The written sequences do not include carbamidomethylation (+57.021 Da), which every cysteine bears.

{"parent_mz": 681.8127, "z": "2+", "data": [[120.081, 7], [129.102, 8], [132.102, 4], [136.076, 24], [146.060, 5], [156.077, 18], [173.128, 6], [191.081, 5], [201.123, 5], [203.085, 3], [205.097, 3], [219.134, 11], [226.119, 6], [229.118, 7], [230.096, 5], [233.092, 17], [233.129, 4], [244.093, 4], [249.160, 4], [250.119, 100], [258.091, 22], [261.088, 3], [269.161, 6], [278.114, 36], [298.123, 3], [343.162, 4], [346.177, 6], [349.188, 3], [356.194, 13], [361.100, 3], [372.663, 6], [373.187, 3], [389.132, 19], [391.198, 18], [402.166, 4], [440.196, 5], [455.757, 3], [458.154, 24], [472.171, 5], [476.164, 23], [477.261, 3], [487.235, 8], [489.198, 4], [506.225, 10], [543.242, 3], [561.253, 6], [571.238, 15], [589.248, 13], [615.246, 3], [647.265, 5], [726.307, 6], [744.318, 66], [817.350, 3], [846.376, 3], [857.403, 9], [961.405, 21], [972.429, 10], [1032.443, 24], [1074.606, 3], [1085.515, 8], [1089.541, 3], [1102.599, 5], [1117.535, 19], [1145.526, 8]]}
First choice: NYIDIPCMSIH - 0.99
Elemental formula: C59H91N15O18S2
Intensity explained: 63%
Backbone bonds with an ion: 9 of 10
Organism: Caenorhabditis elegans
Residues whose order the peaks leave open: N1-Y2
Peak annotations: imm Y 136.076; y1+ 156.077; internal SI-CO 173.128; internal SI 201.123; internal ID 229.118; internal PC-CO 230.096; a2+ 250.119; internal PC 258.091; b2-NH3+ 261.088; y2+ 269.161; b2+ 278.114; y3+ 356.194; y6++ 372.663; b3-H2O+ 373.187; internal PCM 389.132; b3+ 391.198; internal PCMS 476.164; y4+ 487.235; b4-NH3+ 489.198; b4+ 506.225; internal PCMSI 589.248; y5+ 647.265; y6-H2O+ 726.307; y6+ 744.318; y7+ 857.403; y8+ 972.429; y9+ 1085.515

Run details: The sample comes from Caenorhabditis elegans. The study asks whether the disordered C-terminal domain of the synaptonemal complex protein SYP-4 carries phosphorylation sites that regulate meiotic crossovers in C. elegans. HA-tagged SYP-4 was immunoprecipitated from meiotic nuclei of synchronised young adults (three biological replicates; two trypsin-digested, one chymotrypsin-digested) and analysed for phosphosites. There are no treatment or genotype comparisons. Cleavage enzyme: chymotrypsin.